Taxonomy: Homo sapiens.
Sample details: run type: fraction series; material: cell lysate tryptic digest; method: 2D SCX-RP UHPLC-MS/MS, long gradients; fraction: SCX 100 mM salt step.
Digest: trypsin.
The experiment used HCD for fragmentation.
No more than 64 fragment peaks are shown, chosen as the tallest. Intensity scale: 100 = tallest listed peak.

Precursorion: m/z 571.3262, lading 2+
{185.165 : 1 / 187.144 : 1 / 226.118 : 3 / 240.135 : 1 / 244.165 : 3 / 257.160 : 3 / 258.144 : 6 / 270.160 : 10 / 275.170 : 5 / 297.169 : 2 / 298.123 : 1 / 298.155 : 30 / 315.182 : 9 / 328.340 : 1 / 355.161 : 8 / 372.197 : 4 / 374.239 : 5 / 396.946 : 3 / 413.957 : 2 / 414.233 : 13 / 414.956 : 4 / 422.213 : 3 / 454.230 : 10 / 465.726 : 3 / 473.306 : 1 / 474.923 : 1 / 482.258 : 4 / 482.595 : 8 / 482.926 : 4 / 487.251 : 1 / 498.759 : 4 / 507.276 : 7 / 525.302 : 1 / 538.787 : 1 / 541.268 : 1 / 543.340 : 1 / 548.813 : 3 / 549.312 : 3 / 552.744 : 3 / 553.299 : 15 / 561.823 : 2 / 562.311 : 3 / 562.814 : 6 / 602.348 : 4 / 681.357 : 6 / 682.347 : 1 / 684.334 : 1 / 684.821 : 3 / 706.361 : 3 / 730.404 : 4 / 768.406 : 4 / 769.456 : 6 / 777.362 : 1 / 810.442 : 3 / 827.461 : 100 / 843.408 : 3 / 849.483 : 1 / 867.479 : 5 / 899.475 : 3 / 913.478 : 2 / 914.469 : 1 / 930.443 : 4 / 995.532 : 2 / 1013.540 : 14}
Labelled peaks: {"275.17": "y2", "374.24": "y3", "473.31": "y4", "602.35": "y5", "730.40": "y6", "827.46": "y7", "414.23": "y7 2+", "1013.54": "y8", "507.28": "y8 2+", "315.18": "b2", "768.41": "b6", "867.48": "b7", "995.53": "b8", "257.16": "y2-H2O", "258.14": "y2-NH3", "810.44": "y7-NH3", "498.76": "y8-NH3 2+", "297.17": "b2-H2O", "298.16": "b2-NH3", "562.31": "p-H2O 2+", "562.81": "p-NH3 2+", "226.12": "internal PQ", "355.16": "internal PQQ(+0.98)", "454.23": "internal PQQ(+0.98)V", "553.30": "internal PQQ(+0.98)VV", "681.36": "internal PQQ(+0.98)VVQ"}
Candidate peptides:
- KWPQQ(+0.98)VVQK | high, 90%
- KWPQ(+0.98)QVVQK | very low, 10%
The site of the modification is ambiguous.
Calculated mass: 1140.6291 Da | Precursor error: +7.6 ppm | Share of listed intensity explained: 72% | Bond coverage: 8 of 8 | Source protein: High mobility group protein HMGI-C (HMGA2, P52926) | Position in protein: 82-90 | Precursor neutral mass: 1140.638 Da | Order taken from the database: none